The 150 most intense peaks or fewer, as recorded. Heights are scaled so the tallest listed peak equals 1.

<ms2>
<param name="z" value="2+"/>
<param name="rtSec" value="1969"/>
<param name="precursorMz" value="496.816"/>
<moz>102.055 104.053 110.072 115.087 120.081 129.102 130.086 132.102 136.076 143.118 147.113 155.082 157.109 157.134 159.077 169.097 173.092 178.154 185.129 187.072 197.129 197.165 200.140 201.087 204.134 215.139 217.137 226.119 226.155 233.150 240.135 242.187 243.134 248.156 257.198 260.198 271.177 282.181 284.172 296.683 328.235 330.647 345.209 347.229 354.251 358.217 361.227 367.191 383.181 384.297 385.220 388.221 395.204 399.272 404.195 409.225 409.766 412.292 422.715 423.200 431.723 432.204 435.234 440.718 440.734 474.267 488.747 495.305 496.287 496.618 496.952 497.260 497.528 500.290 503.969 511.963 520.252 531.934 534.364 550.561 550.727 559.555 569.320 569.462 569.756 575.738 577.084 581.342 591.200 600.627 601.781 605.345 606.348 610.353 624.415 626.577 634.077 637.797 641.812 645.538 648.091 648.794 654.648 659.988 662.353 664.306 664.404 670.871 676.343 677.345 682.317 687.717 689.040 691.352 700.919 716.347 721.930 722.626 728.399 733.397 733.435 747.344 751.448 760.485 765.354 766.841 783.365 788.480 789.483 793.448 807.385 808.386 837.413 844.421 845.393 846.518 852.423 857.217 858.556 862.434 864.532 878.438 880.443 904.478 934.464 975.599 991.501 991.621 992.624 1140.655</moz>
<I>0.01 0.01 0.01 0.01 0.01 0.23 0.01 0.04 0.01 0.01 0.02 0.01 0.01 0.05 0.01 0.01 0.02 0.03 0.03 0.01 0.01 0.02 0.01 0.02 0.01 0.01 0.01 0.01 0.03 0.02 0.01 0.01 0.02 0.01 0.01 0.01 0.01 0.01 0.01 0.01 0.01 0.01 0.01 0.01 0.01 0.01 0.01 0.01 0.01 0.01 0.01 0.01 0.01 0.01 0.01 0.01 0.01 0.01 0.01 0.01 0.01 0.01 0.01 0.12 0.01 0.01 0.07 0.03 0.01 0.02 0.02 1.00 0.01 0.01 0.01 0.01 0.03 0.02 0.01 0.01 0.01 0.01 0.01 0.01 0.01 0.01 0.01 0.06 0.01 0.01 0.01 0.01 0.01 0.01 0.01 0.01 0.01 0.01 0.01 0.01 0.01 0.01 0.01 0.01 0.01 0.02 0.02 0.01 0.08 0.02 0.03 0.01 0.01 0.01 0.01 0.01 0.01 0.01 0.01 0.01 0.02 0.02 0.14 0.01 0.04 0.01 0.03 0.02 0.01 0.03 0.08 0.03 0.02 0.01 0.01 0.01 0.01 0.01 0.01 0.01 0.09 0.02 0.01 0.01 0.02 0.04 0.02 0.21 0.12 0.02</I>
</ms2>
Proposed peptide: KIGLPHSIK
Chance of being right: 99%
Formula: C46H81N13O11; Theoretical neutral mass: 991.6179 Da; Bonds covered: 6 of 8; Protein: RNA-binding protein 39 (RBM39, Q14498); Residues: 111-119; Residues the ladder does not order: G3-L4, P5-H6
Peak assignments: 147.113 [y1]; 260.198 [y2]; 347.229 [y3]; 581.342 [y5]; 751.448 [y7]; 864.532 [y8]; 242.187 [b2]; 412.292 [b4]; 733.435 [b7]; 846.518 [b8]; 129.102 [y1-H2O]; 130.086 [y1-NH3]; 282.181 [b3-NH3]; 358.217 [b7-H2O^2+]; 384.297 [a4]; 992.624 [precursor]; 110.072 [immonium H]
Looks chimeric with: ALMGYATHK, 2+, precursor 496.26. Ions: 185.129 [b2]; 284.172 [y2]; 385.220 [y3]; 676.343 [y6]; 807.385 [y7]; 845.393 [b8]

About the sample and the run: Origin (species): Homo sapiens. Experimental condition: strain: ECN90 beta-cell line; material: pancreatic beta cells; treatment: interferon-alpha; fraction: odd HPLC fractions pool. Digestion enzyme: none used. Measurements were performed with Q Exactive HF as the instrument.